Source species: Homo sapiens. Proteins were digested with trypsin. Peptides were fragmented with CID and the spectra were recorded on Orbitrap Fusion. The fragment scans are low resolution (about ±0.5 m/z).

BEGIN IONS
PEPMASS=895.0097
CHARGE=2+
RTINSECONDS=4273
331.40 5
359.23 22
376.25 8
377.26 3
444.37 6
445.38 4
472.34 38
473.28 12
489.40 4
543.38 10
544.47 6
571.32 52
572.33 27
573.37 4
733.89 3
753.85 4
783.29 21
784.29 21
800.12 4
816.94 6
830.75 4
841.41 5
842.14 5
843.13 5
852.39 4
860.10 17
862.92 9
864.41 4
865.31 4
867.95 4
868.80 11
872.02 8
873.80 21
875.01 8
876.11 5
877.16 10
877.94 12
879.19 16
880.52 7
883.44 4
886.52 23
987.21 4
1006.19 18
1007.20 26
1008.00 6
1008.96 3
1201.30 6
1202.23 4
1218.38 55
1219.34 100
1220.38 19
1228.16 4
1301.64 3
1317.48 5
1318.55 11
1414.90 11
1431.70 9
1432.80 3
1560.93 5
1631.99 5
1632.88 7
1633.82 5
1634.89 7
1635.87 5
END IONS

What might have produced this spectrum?
[+229.1629]-ELVPDSNSTQLK[+229.1629] (almost certain)

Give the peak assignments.
- b1, 359.23
- y1, 376.25
- a2, 444.37
- b2, 472.34
- b2 iso1, 473.28
- y2, 489.40
- a3, 543.38
- b3, 571.32
- b5, 783.29
- b6-H2O, 852.39
- y7, 1006.19
- y9, 1218.38
- y10, 1317.48

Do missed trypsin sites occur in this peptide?
No site was missed.

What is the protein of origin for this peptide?
Zinc finger protein 521 (ZNF521, Q96K83), residues 1163 to 1174.

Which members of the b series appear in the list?
b1, b2, b3 and b5.

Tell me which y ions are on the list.
y1, y2, y7, y9 and y10.